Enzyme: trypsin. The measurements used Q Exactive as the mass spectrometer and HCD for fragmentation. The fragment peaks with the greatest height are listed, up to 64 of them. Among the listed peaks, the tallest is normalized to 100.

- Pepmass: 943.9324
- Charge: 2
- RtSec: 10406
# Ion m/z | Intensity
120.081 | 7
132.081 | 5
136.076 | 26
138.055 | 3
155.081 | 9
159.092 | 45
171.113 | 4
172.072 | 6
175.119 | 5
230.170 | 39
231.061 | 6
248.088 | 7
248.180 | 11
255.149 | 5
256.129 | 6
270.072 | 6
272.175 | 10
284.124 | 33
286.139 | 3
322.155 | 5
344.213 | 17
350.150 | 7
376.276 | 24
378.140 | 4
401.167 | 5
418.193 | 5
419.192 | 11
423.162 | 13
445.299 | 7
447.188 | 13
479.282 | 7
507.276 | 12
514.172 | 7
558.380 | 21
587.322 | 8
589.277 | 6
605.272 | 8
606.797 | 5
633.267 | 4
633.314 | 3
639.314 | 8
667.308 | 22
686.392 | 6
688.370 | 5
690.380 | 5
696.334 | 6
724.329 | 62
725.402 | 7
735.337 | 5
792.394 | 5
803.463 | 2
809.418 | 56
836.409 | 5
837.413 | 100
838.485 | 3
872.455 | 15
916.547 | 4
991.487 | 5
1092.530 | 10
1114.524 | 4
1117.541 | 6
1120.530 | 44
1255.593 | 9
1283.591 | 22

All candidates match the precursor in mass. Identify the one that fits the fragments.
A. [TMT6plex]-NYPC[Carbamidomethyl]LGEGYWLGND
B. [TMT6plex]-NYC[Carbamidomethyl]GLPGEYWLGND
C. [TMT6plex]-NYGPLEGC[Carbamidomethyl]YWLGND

Selected: B, [TMT6plex]-NYC[Carbamidomethyl]GLPGEYWLGND. Counting the matched b and y ions gives 6 for A, 10 for B and 6 for C.

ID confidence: very high
Interpreted peaks: 248.088 [y2] | 418.193 [y4] | 344.213 [b1] | 507.276 [b2] | 667.308 [b3] | 724.329 [b4] | 837.413 [b5] | 991.487 [b7] | 1120.530 [b8] | 1283.591 [b9] | 231.061 [y2-17] | 401.167 [y4-17] | 479.282 [a2] | 639.314 [a3] | 696.334 [a4] | 809.418 [a5] | 1092.530 [a8] | 1255.593 [a9] | 155.081 [internal-PG] | 171.113 [internal-GL] | 172.072 [internal-GN] | 284.124 [internal-PGE] | 322.155 [internal-YW-28] | 350.150 [internal-YW] | 447.188 [internal-PGEY] | 633.267 [internal-PGEYW] | 136.076 [imm Y] | 159.092 [imm W] | 230.170 [cleaved tag]